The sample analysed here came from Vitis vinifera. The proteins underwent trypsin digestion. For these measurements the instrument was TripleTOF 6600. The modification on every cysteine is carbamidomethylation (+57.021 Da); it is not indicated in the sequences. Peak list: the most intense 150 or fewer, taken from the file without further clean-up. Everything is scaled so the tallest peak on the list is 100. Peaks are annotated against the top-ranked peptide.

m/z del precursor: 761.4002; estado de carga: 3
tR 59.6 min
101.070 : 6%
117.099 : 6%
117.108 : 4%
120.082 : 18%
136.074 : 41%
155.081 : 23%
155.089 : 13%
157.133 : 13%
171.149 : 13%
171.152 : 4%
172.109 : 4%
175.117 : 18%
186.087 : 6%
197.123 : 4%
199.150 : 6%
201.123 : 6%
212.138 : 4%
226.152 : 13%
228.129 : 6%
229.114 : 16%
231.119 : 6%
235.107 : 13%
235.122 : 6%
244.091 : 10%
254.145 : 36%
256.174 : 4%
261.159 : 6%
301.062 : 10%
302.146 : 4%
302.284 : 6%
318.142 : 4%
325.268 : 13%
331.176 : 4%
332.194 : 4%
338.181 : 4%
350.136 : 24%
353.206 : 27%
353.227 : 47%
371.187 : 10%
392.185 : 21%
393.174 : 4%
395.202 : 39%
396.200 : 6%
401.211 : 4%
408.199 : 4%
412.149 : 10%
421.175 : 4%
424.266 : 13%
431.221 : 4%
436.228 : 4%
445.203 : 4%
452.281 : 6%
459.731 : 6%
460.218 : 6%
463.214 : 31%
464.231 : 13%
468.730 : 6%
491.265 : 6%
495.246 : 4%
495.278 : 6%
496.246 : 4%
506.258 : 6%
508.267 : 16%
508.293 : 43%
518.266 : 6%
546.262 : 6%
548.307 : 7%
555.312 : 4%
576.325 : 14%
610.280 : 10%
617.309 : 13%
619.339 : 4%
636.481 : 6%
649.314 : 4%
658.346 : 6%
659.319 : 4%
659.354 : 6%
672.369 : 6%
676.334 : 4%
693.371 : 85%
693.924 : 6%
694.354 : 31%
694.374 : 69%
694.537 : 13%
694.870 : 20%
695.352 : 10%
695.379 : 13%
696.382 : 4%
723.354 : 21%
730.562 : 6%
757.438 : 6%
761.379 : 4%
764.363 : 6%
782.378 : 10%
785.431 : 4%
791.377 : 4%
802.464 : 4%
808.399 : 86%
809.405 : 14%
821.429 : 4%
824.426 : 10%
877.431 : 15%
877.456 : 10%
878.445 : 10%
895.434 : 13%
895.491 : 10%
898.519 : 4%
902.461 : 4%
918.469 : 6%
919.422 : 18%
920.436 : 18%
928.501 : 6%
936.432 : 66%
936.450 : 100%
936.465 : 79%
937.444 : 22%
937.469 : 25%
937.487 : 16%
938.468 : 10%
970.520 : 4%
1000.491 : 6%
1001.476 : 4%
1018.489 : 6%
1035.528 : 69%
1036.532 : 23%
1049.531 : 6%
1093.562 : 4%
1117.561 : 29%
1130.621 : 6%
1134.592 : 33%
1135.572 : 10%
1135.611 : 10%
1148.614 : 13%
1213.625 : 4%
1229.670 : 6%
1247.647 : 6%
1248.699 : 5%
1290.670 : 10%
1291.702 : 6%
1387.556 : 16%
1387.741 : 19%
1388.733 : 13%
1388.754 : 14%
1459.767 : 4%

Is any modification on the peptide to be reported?
The answer is no.

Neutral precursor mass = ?
From (m/z − 1.00728) × 3 we get 2281.179 Da.

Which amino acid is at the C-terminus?
It is arginine (R).

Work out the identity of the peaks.
y1 +R = 175.117 | y2 +Y = 338.181 | y3 +G = 395.202 | y4 +L = 508.293 | y6 +GQ = 693.371 | y7 +D = 808.399 | y8 +Q = 936.450 | y8²⁺ = 468.730 | y9 +V = 1035.528 | y9²⁺ = 518.266 | y10 +V = 1134.592 | y11²⁺ +V = 617.309 | y12 +G = 1290.670 | y13 +P = 1387.741 | y13²⁺ = 694.354 | b2 +LD = 229.114 | b3 +Y = 392.185 | b4 +A = 463.214 | b5 +L = 576.325 | b6 +F = 723.354 | b7 +T = 824.426 | b8 +A = 895.434 | b10 +PG = 1049.531 | b11 +V = 1148.614 | b12 +V = 1247.647 | y4-NH3 = 491.265 | y5-NH3 = 619.339 | y6-NH3 = 676.334 | y7-NH3 = 791.377 | y7-NH3²⁺ = 396.200 | y8-H2O = 918.469 | y8-NH3 = 919.422 | y8-H2O²⁺ = 459.731 | y8-NH3²⁺ = 460.218 | y9-NH3 = 1018.489 | y10-NH3 = 1117.561 | y18-NH3²⁺ = 937.487 | b4-H2O = 445.203 | b8-H2O = 877.456 | b11-H2O = 1130.621 | b12-H2O = 1229.670 | a2 = 201.123 | a5 = 548.307 | a6 = 695.379 | internal PG = 155.081 | internal GQ = 186.087 | internal YA = 235.107 | internal QD = 244.091 | internal PGV = 254.145 | internal LF = 261.159 | internal ALF = 332.194 | internal DYA = 350.136 | internal PGVVV = 452.281 | Imm-Q = 101.070 | Imm-F = 120.082 | Imm-Y = 136.074 | y6 13C = 694.374 | a6 13C = 696.382 | y7 13C = 809.405 | b8-H2O 13C = 878.445 | y8-NH3 13C = 920.436 | y8 13C = 937.444 | y8 13C = 937.469 | y8 13C2 = 938.468 | y9 13C = 1036.532 | y10 13C = 1135.611 | y13 13C = 1388.733 | y13 13C = 1388.754

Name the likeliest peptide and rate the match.
LDYALFTAPGVVVQDGQLGYR
Match probability: 99%

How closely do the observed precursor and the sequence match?
Calc. m/z 761.3987, error +2.0 ppm.